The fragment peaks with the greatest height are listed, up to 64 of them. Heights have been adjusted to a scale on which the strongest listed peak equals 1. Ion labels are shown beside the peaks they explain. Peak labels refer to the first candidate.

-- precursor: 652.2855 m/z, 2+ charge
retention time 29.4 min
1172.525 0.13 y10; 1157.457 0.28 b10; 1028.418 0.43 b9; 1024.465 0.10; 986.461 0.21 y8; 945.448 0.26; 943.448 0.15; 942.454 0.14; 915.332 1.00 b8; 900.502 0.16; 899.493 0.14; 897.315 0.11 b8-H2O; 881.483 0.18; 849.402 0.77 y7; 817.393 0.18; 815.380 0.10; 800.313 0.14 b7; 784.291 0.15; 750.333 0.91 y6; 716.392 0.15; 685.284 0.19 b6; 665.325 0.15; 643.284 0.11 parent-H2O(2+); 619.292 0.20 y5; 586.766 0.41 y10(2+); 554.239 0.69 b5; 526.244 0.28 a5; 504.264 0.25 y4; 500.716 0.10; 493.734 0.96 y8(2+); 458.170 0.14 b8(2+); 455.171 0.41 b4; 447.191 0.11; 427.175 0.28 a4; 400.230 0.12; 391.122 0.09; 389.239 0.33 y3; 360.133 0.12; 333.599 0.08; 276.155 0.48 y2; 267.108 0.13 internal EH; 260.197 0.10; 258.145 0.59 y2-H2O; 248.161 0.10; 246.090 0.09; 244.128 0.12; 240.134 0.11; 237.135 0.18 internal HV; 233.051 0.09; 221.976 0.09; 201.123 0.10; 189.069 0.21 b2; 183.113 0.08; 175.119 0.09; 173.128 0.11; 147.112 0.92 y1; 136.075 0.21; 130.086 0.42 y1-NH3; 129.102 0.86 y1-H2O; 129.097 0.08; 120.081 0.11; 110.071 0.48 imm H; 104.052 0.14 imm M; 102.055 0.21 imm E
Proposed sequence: MGEHVMDDIEK (prob. 99%)
Formula: C53H86N14O20S2
Monoisotopic mass: 1302.5584 Da
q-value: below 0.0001
Order not fixed by the main ion series: none

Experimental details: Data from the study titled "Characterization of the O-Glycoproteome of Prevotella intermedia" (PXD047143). The biological source of the sample is Prevotella intermedia ATCC 25611 = DSM 20706. Recorded for this sample: strain: ATCC 25611. Digestion enzyme: trypsin. The instrument used was Orbitrap Fusion Lumos.